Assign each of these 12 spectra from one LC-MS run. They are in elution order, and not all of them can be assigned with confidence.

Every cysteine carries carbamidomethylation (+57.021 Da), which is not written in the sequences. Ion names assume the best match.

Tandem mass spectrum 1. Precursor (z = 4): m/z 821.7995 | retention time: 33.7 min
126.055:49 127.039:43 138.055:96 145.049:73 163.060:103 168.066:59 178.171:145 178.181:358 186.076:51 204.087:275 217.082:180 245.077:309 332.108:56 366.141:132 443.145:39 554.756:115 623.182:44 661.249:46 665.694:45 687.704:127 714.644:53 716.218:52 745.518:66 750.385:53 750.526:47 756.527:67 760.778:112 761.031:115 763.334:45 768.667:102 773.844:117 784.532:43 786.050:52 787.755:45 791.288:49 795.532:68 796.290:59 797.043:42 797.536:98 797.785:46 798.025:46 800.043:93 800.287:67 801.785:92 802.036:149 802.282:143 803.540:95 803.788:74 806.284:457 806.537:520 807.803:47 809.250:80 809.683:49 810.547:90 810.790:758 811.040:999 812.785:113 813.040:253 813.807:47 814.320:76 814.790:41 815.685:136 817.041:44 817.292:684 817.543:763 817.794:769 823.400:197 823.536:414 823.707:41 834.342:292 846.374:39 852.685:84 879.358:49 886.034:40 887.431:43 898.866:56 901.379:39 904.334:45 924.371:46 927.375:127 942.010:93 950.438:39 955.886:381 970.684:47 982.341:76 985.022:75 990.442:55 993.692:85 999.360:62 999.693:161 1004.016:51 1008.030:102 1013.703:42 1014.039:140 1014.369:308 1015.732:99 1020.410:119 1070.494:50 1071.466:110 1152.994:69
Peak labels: 217.08 a2+; 245.08 b2+; 332.11 b3+; 443.15 b4-H2O+; 554.76 y9++; 623.18 b10++; 687.70 b11++; 716.22 b12++; 760.78 y26++++; 761.03 y26++++ isotope; 809.25 b14++; 817.29 precursor-H2O++++; 817.54 precursor-NH3++++; 817.79 precursor-NH3++++ isotope; 834.34 y14++; 879.36 y7+; 886.03 y23+++; 898.87 y15++; 927.38 y16++; 942.01 y24+++; 955.89 y17++; 985.02 y25+++; 1014.04 y26+++; 1014.37 y26+++ isotope; 1020.41 y18++
Best candidate: DESEDTKEEEEGGEGEEEDTKESEEEEK and an iron(III) ion in place of three protons (+52.911 Da), position not fixed by the fragments (prob. 40%)
Observed mass: 3283.169 Da

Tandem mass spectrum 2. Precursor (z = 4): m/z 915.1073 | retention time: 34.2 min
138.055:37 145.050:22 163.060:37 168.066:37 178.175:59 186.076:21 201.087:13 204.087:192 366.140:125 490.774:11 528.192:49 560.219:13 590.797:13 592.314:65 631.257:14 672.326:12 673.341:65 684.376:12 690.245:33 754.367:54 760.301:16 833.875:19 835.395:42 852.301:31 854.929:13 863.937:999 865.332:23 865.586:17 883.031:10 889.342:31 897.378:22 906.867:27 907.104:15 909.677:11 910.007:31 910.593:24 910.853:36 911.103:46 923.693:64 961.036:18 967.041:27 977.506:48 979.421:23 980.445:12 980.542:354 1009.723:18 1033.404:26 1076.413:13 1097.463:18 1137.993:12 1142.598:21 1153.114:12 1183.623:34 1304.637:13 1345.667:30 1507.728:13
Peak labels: 201.09 b2+; 560.22 b5+; 631.26 b6+; 760.30 b7+; 889.34 b8+; 906.87 y17++; 910.85 precursor-NH3++++; 911.10 precursor-NH3++++ isotope; 923.69 y26+++; 1009.72 y28+++; 1033.40 y29+++; 1076.41 y30+++; 1153.11 y32+++
Best candidate: AETEEAEEPEEDGEDNASGSASKHS[Phospho]PTEDDESAK (prob. 20%); alternatively AETEEAEEPEEDGEDNASGSASKHSPTEDDES[Phospho]AK (prob. 15%); alternatively AETEEAEEPEEDGEDNAS[Phospho]GSASKHSPTEDDESAK (prob. 5%)
These differ only in where the modification sits.
Observed mass: 3656.400 Da

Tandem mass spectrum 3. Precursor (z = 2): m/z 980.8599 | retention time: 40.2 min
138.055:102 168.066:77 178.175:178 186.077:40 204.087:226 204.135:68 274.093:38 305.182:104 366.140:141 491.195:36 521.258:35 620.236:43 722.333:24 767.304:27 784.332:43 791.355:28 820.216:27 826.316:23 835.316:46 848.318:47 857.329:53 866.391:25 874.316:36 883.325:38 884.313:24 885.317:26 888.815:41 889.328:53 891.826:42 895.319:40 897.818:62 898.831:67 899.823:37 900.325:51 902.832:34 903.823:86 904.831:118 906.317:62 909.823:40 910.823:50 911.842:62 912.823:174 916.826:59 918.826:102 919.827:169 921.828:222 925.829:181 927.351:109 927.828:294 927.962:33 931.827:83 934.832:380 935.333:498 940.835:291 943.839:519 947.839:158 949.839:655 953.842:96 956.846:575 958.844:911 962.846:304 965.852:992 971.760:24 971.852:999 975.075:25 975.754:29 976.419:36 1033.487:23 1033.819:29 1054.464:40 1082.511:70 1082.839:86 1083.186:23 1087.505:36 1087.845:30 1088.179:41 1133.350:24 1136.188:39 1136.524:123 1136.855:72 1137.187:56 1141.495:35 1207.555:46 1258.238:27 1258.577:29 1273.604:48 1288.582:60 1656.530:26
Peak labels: 204.14 y2+; 305.18 y3+; 491.20 b5+; 521.26 y5+; 722.33 y7+; 791.36 y8-H2O+; 820.22 b7+; 848.32 y17-H2O++; 857.33 y17++; 866.39 y9+; 971.85 precursor-H2O++; 1054.46 y11+; 1141.50 y12+; 1288.58 y13+; 1656.53 b16+
Best candidate: SCSGVEFSTSGSSNTDTGK, carrying an iron(III) ion in place of three protons (+52.911 Da) at an undetermined site (prob. 40%)
Observed mass: 1959.705 Da

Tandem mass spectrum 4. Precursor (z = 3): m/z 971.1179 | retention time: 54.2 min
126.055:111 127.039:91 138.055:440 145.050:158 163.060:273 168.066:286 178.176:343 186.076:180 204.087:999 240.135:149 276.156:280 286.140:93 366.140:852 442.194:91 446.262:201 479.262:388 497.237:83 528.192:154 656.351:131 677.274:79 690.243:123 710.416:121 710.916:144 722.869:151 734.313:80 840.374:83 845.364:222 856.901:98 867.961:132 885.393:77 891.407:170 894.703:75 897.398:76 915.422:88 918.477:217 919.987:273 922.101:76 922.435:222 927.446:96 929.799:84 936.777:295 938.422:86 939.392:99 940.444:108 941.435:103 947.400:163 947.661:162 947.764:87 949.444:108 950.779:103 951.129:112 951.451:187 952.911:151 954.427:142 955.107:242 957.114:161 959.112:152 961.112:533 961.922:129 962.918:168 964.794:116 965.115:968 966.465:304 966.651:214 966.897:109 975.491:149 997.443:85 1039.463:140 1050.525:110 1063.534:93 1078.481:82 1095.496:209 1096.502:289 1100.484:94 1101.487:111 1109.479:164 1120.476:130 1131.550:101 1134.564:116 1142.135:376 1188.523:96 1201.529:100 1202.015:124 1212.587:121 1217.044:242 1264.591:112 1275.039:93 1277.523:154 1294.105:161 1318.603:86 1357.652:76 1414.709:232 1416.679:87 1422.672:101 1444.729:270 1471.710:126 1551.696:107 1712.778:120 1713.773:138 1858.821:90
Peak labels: nothing assigned
Best candidate: unidentified
Observed mass: 2910.332 Da

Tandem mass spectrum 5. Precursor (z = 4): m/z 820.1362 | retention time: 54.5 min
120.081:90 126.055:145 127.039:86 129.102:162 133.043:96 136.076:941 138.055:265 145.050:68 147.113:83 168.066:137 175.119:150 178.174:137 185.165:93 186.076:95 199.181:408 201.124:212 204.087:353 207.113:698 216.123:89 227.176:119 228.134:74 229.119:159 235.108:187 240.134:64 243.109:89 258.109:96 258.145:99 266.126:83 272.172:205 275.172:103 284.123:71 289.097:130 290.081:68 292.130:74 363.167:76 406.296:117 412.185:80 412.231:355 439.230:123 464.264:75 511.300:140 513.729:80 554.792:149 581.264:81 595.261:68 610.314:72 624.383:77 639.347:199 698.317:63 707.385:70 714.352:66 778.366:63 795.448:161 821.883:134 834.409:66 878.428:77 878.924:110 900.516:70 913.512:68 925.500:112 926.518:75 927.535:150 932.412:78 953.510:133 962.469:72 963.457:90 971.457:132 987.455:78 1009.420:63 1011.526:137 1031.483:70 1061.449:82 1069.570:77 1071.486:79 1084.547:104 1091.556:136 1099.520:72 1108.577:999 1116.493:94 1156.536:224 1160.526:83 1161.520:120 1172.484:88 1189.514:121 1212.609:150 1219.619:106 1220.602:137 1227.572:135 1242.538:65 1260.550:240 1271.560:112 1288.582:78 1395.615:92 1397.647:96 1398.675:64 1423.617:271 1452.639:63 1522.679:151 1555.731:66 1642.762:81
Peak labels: 129.10 y1-H2O+; 133.04 imm. C(cam); 136.08 imm. Y; 147.11 y1+; 201.12 IS internal; 207.11 a2+; 228.13 NL internal; 235.11 b2+; 258.11 QE internal; 258.15 y2-NH3+; 266.13 HQ internal; 275.17 y2+; 290.08 CQ[Deamidated] internal; 292.13 YQ internal; 363.17 b3+; 412.23 y3+; 464.26 NLVH internal; 511.30 y4+; 554.79 y10++; 610.31 y11-H2O++; 624.38 y5+; 778.37 y14++; 795.45 y7+; 821.88 y15++; 878.43 y16++; 878.92 y16++ isotope; 987.46 b9+; 1011.53 y9+; 1091.56 y10-NH3+; 1108.58 y10+; 1116.49 b10+; 1219.62 y11-H2O+; 1220.60 y11-NH3+; 1242.54 b12-H2O+; 1260.55 b12+; 1395.62 a13+; 1397.65 y12+; 1423.62 b13+; 1522.68 b14+; 1555.73 y14+; 1642.76 y15+
Best candidate: AYQETSGHLESGYVISGTCQ[Deamidated]PSEGNLVHQK (prob. 98%)
Intensity explained: 52%
Observed mass: 3276.516 Da
Order taken from the database: A1-Y2, E4-L9, S11-G12, G17-T18, C19-Q20, S22-E23, G24-N25

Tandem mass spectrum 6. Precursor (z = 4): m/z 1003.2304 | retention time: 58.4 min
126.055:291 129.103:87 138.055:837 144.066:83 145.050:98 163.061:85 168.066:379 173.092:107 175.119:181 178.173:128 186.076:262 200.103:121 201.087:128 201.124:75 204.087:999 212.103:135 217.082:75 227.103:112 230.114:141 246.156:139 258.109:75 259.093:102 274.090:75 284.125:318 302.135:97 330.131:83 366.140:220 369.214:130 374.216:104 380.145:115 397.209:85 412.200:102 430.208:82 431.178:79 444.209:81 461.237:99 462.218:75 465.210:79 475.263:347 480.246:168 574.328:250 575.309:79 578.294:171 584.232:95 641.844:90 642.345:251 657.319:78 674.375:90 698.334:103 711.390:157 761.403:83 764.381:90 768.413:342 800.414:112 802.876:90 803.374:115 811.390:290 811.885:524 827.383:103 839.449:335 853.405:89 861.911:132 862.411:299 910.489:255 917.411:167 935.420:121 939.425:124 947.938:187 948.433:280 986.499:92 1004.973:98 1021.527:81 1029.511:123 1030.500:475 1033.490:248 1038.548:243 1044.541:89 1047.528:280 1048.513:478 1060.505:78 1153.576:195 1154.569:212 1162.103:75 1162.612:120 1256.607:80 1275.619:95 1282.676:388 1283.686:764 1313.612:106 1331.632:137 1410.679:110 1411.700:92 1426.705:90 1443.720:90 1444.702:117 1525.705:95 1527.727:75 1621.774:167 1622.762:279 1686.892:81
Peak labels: 175.12 y1+; 200.10 b2+; 246.16 y2+; 258.11 EAG internal; 284.13 PEG internal; 302.14 TAE internal; 330.13 AEE internal; 374.22 y3+; 397.21 IPEG internal; 431.18 TAEE internal; 465.21 PHTE internal; 475.26 y4+; 574.33 y5+; 578.29 PHTEI internal; 657.32 b13-NH3++; 711.39 y6+; 764.38 b15-NH3++; 768.41 y7+; 802.88 y15-H2O++; 803.37 y15-NH3++; 811.89 y15++; 839.45 y8+; 853.41 y16-H2O++; 862.41 y16++; 910.49 y9+; 917.41 b9-NH3+; 939.43 y18-H2O++; 948.43 y18++; 1004.97 y19++; 1021.53 y10-NH3+; 1029.51 b10-H2O+; 1030.50 b10-NH3+; 1033.49 y20++; 1038.55 y10+; 1047.53 b10+; 1060.51 y21-NH3++; 1153.58 y11+; 1154.57 y11+ isotope; 1256.61 b12-NH3+; 1313.61 b13-NH3+; 1331.63 y26-H2O++; 1410.68 y13+; 1426.71 b14-NH3+; 1443.72 b14+; 1525.71 y14+; 1527.73 b15-NH3+; 1622.76 y15+
Best candidate: QAAAQPHTEIPEGITAEEAGIGDTPN[Deamidated]QEDQAAGHVTQAR (prob. 65%); alternatively Q[Deamidated]AAAQPHTEIPEGITAEEAGIGDTPNQEDQAAGHVTQAR (prob. 25%)
These differ only in where the modification sits.
Protein match: Isoform Tau-A of Microtubule-associated protein tau (Mapt, P10637-2)
Protein's organism: Mus musculus
Observed mass: 4008.892 Da

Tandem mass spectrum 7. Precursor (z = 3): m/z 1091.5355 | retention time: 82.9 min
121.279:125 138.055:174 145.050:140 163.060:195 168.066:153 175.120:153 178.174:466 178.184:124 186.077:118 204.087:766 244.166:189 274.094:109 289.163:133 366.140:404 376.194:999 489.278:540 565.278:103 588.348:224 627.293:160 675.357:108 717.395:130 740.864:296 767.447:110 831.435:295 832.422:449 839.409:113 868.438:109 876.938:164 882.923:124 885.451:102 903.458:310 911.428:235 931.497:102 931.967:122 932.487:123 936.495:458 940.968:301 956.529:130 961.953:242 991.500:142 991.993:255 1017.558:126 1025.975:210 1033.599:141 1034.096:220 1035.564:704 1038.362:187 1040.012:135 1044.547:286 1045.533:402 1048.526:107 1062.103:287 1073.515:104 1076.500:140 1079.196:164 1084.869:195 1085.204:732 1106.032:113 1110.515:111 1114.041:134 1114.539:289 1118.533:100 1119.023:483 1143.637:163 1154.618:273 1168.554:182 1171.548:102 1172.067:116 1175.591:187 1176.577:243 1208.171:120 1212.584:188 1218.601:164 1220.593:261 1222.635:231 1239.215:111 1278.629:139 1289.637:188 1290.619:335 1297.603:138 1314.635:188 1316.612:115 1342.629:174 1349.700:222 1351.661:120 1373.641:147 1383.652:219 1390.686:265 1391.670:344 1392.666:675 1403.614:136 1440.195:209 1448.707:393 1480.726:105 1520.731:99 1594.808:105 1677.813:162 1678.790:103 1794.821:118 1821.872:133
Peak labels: 175.12 y1+; 289.16 y2+; 376.19 y3+; 489.28 y4+; 588.35 y5+; 627.29 b5+; 675.36 b11++; 717.40 y6+; 832.42 y7+; 839.41 y15++; 868.44 b16-NH3++; 876.94 b16++; 882.92 y16++; 911.43 y17++; 931.50 y8+; 931.97 b17-H2O++; 936.50 b8+; 940.97 b17++; 961.95 y18++; 991.50 b18++; 991.99 b18++ isotope; 1017.56 b9-H2O+; 1025.98 y19++; 1035.56 b9+; 1040.01 b19-NH3++; 1045.53 y9+; 1048.53 b19++; 1085.20 precursor-H2O+++; 1110.52 y20-NH3++; 1114.04 b20++; 1114.54 b20++ isotope; 1119.02 y20++; 1168.55 y21++; 1176.58 y10+; 1220.59 b22++; 1290.62 y11+; 1314.64 y24-NH3++; 1342.63 b24++; 1349.70 b11+; 1373.64 y12-H2O+; 1383.65 b25-NH3++; 1391.67 y12+; 1392.67 y12+ isotope; 1440.20 b26-NH3++; 1448.71 b26++; 1594.81 b14+; 1677.81 y15+; 1821.87 y17+
Best candidate: LNDHFPLVVWQTGSGTQTNMNVN[Deamidated]EVISNR selected as M+1 (prob. 90%)
Intensity explained: 57%
Observed mass: 3271.585 Da (M+1 peak)
Order taken from the database: L1-F5, P6-V8, G15-T16

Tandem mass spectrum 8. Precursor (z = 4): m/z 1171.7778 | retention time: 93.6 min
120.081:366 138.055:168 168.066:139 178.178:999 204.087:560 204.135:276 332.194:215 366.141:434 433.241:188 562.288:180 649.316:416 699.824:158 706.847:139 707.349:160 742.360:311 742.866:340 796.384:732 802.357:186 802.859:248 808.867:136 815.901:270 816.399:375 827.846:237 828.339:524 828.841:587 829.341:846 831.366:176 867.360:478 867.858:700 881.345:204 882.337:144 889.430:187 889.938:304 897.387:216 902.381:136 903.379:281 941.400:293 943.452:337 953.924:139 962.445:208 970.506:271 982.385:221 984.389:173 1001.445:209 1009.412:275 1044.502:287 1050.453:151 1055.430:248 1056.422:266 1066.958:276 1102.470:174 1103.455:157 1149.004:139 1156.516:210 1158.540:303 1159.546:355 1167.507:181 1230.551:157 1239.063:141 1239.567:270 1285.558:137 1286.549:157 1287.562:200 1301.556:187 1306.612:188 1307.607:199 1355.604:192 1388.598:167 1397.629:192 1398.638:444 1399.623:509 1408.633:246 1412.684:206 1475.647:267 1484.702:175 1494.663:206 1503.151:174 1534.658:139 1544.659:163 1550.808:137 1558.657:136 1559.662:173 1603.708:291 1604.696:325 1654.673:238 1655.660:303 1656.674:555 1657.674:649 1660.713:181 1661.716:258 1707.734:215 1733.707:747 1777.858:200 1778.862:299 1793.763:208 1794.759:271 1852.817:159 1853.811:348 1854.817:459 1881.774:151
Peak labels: nothing assigned
Best candidate: unassigned
Observed mass: 4683.082 Da

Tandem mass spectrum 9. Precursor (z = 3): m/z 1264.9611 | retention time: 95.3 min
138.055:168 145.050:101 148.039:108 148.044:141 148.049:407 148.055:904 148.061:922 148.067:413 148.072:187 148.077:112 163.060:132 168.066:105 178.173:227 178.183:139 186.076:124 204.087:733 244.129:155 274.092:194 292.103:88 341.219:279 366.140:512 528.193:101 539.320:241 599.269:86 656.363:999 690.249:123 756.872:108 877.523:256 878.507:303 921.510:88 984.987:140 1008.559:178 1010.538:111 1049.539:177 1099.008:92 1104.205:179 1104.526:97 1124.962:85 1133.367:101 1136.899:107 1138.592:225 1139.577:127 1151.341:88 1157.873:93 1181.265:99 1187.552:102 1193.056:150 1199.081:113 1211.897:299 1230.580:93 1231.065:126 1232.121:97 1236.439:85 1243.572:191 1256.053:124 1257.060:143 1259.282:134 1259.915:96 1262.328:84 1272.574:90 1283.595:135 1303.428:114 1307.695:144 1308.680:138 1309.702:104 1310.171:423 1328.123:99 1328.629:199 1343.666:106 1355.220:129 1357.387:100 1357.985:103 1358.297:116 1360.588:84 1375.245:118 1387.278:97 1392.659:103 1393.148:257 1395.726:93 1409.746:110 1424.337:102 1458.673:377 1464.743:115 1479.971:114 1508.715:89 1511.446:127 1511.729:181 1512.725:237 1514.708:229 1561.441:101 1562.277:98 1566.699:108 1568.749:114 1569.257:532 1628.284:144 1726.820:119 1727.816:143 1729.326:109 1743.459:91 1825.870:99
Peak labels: 341.22 y3+; 539.32 y5+; 656.36 b6+; 877.52 y8+; 921.51 b9+; 1008.56 y9+; 1193.06 b20++; 1243.57 b21++; 1259.28 precursor-NH3+++; 1307.70 y12+; 1328.63 b23++; 1343.67 b12+; 1393.15 b24++; 1458.67 b25++; 1511.73 y26-H2O++; 1569.26 y27++; 1726.82 b30++; 1825.87 y16+
Best candidate: KAEEVVPPAMYQFSQYVCQ[Deamidated]QTGLEMPQLPTPPK (prob. 20%); alternatively KAEEVVPPAMYQFSQYVCQQ[Deamidated]TGLEMPQLPTPPK (prob. 15%); alternatively KAEEVVPPAMYQFSQ[Deamidated]YVCQQTGLEMPQLPTPPK (prob. 15%)
These differ only in where the modification sits.
Observed mass: 3791.861 Da

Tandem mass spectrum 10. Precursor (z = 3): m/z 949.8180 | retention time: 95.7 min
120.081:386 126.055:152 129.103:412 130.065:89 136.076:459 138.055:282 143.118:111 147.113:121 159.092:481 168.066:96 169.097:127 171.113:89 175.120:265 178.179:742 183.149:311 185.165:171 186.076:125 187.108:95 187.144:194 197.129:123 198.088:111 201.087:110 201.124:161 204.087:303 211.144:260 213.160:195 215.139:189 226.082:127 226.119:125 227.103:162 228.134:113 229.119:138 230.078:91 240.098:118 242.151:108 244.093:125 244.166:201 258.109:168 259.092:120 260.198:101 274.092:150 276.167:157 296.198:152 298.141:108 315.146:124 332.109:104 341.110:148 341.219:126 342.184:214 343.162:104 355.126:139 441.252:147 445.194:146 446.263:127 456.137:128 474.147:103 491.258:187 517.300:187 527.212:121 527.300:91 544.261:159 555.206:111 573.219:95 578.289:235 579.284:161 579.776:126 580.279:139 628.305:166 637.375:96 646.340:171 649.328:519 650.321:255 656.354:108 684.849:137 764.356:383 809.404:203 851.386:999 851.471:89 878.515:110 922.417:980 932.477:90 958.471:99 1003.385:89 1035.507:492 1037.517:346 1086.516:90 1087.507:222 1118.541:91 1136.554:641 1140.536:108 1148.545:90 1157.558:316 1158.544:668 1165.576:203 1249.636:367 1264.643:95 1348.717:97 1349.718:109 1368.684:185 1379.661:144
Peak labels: 159.09 imm. W; 175.12 y1+; 185.17 a2+; 213.16 b2+; 276.17 y2+; 298.14 EAP internal; 342.18 PIM internal; 441.25 PIMV internal; 491.26 y4+; 527.30 b4+; 578.29 y5+; 649.33 y6+; 764.36 y7+; 851.39 y8+; 922.42 y9+; 958.47 b8+; 1035.51 y10+; 1087.51 b9+; 1118.54 y11-H2O+; 1136.55 y11+; 1140.54 b10-H2O+; 1158.54 b10+; 1249.64 y12+; 1348.72 y13+; 1349.72 y13+ isotope; 1368.68 b12+
Best candidate: LVWQQ[Deamidated]SSQEAPIMVITLASDASSQTR (prob. 50%); alternatively LVWQQSSQ[Deamidated]EAPIMVITLASDASSQTR (prob. 40%)
These differ only in where the modification sits.
Protein match: Protein bassoon (Bsn, O88737)
Protein's organism: Mus musculus
Observed mass: 2846.432 Da

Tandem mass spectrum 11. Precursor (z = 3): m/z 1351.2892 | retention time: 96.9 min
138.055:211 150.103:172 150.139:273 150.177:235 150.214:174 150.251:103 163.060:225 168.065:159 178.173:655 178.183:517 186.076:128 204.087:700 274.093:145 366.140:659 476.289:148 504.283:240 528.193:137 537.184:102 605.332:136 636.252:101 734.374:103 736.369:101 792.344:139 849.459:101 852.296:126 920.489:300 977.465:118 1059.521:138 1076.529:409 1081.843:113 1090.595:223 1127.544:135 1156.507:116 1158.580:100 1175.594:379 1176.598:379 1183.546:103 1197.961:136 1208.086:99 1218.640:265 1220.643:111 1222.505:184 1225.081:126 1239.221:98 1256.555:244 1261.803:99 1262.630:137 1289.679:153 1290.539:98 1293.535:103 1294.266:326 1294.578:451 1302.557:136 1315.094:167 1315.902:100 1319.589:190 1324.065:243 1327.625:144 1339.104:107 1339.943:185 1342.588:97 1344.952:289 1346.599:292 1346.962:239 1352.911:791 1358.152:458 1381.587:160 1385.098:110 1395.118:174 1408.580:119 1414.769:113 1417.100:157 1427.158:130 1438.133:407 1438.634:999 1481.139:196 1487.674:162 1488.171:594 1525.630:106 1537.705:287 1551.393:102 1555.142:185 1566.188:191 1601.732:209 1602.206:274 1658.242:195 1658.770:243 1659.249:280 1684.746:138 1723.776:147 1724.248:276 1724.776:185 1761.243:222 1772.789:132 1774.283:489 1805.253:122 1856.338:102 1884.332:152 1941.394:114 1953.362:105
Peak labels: 476.29 a5+; 504.28 b5+; 605.33 b6+; 734.37 b7+; 736.37 y6+; 849.46 y7+; 920.49 y8+; 977.47 b9+; 1059.52 b10-NH3+; 1076.53 b10+; 1090.60 y10+; 1156.51 b21++; 1158.58 b11-NH3+; 1175.59 b11+; 1176.60 b11+ isotope; 1218.64 y12+; 1256.56 y35+++; 1262.63 b12+; 1289.68 y13+; 1315.09 y25++; 1324.07 b24++; 1344.95 precursor-H2O+++; 1381.59 b25++; 1395.12 y26++; 1408.58 b26-NH3++; 1417.10 b26++; 1438.63 y27++; 1481.14 b28++; 1488.17 y28++; 1537.71 b14+; 1566.19 b30++; 1601.73 y30++; 1658.24 b32++; 1659.25 y31++; 1684.75 b15+; 1723.78 y32++; 1772.79 b34++; 1774.28 y33++; 1884.33 y35++
Best candidate: GILGYTEDQVVSCDFN[Deamidated]SNSHSSTFDAGAGIALNDNFVK selected as M+1 (prob. 90%)
Intensity explained: 42%
Observed mass: 4050.846 Da (M+1 peak)
Order taken from the database: G1-L3, G4-Y5, N16-S21, S22-F24, G27-A28, G29-I30, N33-D34, N35-K38

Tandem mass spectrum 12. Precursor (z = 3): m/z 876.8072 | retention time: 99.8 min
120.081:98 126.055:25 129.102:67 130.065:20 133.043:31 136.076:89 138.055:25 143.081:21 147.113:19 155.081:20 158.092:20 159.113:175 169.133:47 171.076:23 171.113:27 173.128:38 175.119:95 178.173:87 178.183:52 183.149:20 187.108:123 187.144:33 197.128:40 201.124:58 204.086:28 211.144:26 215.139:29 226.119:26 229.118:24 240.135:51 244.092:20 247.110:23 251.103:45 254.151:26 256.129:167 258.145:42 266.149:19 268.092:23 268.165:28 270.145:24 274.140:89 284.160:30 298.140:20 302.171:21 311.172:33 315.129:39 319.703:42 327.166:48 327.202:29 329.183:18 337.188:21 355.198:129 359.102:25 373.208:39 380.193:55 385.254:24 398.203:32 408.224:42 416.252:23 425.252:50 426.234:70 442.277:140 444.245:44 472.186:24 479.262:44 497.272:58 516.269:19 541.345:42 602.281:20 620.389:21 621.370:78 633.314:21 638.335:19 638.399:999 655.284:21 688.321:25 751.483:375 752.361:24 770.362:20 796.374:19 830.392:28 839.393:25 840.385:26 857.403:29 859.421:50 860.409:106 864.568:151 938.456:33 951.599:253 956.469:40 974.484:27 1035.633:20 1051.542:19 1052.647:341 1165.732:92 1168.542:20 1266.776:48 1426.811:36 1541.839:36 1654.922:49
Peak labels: 133.04 imm. C(cam); 143.08 AA internal; 155.08 GP internal; 158.09 y1-NH3+; 159.11 a2+; 169.13 PV-CO internal; 171.11 VA internal; 173.13 TV-CO internal; 175.12 y1+; 183.15 LP-CO internal; 187.11 b2+; 187.14 TL-CO internal; 197.13 PV internal; 201.12 TV internal; 211.14 LP internal; 215.14 TL internal; 229.12 LN[Deamidated] internal; 240.14 SVA-H2O internal; 244.09 AGD internal; 254.15 PVG internal; 256.13 b3-H2O+; 258.15 SVA internal; 268.17 GPI internal; 274.14 b3+; 284.16 LTS-H2O internal; 302.17 LTS internal; 315.13 AAGD internal; 319.70 y6++; 329.18 SVAA internal; 355.20 b4-H2O+; 373.21 b4+; 385.25 y3+; 416.25 a5+; 425.25 y4-NH3+; 426.23 b5-H2O+; 442.28 y4+; 444.25 b5+; 497.27 b6-H2O+; 541.35 y5+; 621.37 y6-NH3+; 638.40 y6+; 751.48 y7+; 857.40 b10-H2O+; 864.57 y8+; 951.60 y9+; 956.47 b11-H2O+; 974.48 b11+; 1052.65 y10+; 1165.73 y11+; 1266.78 y12+; 1426.81 y13+; 1541.84 y14+; 1654.92 y15+
Best candidate: SVSVAAGDSTVLN[Deamidated]CTLTSLLPVGPIR (prob. 90%)
Intensity explained: 74%
Protein match: Tyrosine-protein phosphatase non-receptor type substrate 1 (Sirpa, P97797)
Protein's organism: Mus musculus
Observed mass: 2627.400 Da
Order taken from the database: S1-V2, A6-V11, P24-I25

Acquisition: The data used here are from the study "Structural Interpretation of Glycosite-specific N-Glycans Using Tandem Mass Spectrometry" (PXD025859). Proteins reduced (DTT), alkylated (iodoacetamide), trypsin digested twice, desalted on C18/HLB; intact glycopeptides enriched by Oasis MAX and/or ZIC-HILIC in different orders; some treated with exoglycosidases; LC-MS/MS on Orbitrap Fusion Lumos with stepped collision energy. Conditions of this sample: organism: Mus musculus; material: brain; treatment: hexosaminidase. Protein cleavage by trypsin. Precursors were fragmented using HCD; instrument: Orbitrap Fusion Lumos.